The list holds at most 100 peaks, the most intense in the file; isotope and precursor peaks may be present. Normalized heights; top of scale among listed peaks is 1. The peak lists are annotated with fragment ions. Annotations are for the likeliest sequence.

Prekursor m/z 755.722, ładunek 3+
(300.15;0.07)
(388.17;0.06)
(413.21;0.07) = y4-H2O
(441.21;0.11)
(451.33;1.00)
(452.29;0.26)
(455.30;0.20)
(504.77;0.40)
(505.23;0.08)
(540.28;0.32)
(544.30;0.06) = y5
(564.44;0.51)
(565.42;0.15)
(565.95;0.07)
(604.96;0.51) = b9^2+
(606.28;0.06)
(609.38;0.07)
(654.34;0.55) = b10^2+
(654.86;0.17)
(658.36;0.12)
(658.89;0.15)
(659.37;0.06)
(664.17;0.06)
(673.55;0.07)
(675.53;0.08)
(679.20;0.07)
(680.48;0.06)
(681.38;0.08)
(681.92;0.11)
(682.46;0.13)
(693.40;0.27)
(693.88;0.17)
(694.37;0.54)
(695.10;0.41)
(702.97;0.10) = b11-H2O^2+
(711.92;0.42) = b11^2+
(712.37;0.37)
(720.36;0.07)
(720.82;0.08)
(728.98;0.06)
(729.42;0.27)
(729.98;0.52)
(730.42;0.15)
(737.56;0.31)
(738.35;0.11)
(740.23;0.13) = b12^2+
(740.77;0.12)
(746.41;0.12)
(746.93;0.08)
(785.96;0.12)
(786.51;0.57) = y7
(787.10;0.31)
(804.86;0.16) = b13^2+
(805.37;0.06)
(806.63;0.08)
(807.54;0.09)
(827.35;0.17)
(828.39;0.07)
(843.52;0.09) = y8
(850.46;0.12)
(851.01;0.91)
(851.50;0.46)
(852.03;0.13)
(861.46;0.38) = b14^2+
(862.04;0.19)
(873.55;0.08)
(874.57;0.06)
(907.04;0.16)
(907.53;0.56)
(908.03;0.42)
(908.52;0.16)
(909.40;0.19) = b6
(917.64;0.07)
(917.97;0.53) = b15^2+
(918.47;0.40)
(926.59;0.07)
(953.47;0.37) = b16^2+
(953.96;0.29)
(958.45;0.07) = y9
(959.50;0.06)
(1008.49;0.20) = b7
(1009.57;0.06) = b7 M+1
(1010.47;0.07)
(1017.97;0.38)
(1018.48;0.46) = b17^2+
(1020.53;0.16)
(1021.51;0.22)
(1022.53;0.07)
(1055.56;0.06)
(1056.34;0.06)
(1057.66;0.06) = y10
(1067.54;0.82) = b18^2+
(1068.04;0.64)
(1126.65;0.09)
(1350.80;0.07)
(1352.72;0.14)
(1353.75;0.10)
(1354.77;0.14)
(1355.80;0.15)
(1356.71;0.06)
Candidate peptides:
#1 [TMTpro]-AGDM[Oxidation]DVVAEVDGELIAEVL (good)
Formula: C91[13C]7H162N20[15N]2O36S
Backbone bonds with an ion: 12 of 18
Neutral mass: 2264.144 Da
Peptide ends: one end was not made by the enzyme

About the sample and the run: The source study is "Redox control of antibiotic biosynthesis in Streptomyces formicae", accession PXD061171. The material is from Streptomyces formicae. Recorded for this sample: material: whole-cell biomass; medium: SFM agar; time: 5 days growth. The proteins were cleaved with trypsin. Instrument: Orbitrap Eclipse; fragmentation: CID. Fragment masses are of low resolution, good to about 0.5 m/z.